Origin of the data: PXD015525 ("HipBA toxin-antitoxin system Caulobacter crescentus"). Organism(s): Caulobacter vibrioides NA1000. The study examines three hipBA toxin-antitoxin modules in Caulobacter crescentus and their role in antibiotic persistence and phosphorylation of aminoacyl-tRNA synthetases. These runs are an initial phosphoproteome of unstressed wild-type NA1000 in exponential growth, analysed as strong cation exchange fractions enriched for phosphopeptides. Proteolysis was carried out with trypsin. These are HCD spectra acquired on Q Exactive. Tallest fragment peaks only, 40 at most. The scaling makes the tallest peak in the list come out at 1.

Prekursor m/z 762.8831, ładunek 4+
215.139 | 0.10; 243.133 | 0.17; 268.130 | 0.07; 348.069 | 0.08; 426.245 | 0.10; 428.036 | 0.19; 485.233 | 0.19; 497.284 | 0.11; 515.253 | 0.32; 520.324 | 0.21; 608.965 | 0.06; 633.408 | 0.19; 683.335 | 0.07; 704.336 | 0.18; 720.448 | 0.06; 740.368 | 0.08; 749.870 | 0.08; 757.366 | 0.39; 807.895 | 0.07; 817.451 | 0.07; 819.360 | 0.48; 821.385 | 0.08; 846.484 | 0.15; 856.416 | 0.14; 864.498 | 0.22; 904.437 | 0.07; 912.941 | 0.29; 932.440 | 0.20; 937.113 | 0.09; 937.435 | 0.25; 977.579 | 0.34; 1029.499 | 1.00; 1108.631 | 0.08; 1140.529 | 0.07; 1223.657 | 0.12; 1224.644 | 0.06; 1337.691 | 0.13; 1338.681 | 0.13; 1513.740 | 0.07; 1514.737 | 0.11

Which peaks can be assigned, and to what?
y_4: 426.245
y_6 +YD: 704.336
y_7 +D: 819.360
y_8 +I: 932.440
y_9 +P: 1029.499
y_9(2+): 515.253
y_14: 1513.740
y_14(2+): 757.366
y_15(2+) +T: 807.895
y_16(2+) +P: 856.416
b_5: 520.324
b_6 +I: 633.408
b_7 +S: 720.448
b_9 +SG: 864.498
b_10 +L: 977.579
b_11 +M: 1108.631
b_12 +D: 1223.657
b_13 +N: 1337.691
y_10-17: 1140.529
y_17-18(2+): 904.437
b_9-18: 846.484
internal PTSAQ: 485.233
y_14 iso1: 1514.737

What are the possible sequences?
ILHGVISSGLMDNPTPTSAQPIDYDAHAK
P(correct): 99%

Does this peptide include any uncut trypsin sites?
No.

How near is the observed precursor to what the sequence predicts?
The m/z should be 762.8828 in theory, so the error is +0.3 ppm.